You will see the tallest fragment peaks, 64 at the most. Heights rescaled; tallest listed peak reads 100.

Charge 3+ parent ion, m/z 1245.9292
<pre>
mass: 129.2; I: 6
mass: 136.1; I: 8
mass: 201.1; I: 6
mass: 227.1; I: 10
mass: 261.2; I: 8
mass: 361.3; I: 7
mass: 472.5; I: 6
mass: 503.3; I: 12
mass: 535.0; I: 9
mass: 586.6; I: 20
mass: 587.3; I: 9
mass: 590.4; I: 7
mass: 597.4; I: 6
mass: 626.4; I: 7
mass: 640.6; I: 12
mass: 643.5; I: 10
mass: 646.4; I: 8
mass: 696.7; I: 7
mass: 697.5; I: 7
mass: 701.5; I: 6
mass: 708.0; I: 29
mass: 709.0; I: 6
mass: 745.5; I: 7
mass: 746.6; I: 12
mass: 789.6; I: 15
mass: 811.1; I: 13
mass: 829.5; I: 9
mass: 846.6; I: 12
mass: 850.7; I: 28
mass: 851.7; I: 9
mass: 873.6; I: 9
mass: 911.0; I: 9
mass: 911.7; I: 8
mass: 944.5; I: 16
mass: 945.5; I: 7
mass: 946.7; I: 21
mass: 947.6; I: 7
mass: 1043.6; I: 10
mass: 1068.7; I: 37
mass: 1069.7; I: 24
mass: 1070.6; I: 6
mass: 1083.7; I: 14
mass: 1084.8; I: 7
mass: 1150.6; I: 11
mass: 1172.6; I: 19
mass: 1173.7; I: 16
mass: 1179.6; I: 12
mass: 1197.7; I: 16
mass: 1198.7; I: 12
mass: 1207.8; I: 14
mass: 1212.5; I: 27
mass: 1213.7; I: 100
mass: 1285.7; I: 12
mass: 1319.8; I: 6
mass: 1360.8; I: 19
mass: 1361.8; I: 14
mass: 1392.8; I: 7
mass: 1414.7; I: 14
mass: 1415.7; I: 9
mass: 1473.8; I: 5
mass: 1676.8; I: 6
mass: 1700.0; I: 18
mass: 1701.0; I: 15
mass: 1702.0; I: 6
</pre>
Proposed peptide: unassigned
Observed mass: 3734.766 Da

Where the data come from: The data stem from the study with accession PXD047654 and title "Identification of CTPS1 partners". Species: Homo sapiens. Protease: trypsin. The peptide ions were fragmented by HCD; the mass spectrometer was Orbitrap Fusion. Expect fragment mass errors of up to 0.5 m/z.